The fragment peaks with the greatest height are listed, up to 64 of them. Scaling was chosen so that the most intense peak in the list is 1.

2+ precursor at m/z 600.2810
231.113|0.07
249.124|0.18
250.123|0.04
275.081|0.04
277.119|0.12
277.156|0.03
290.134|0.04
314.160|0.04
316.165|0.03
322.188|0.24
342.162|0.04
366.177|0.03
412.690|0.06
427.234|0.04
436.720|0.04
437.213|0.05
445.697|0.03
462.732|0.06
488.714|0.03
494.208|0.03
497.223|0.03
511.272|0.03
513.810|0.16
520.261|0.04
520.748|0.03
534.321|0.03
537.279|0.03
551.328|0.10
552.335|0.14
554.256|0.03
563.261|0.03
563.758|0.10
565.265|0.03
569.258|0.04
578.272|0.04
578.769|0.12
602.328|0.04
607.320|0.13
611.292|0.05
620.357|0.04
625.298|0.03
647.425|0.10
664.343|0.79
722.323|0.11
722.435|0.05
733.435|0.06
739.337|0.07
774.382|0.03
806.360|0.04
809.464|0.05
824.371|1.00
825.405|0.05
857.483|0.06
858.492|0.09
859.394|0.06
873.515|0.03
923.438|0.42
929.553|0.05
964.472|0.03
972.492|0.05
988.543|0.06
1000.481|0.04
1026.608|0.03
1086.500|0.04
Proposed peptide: EFVC(cam)GGLDFR 99%
PTMs: carbamidomethylation on C4
Theoretical neutral mass: 1198.5441 Da
Matched intensity: 53%
Precursor neutral mass: 1198.547 Da
Fragment matches: a2 249.12, internal C(cam)GG 275.08, b2 277.12, y2 322.19, y7++ 412.69, y3 437.21, y5 607.32, y6 664.34, y7-H2O 806.36, y7 824.37, y8 923.44

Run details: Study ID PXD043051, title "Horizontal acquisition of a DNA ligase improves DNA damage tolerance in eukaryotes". Taxon: Adineta vaga. Experimental condition: material: whole animal soluble protein extract. Digest: trypsin. Measurements were performed with timsTOF Pro as the instrument.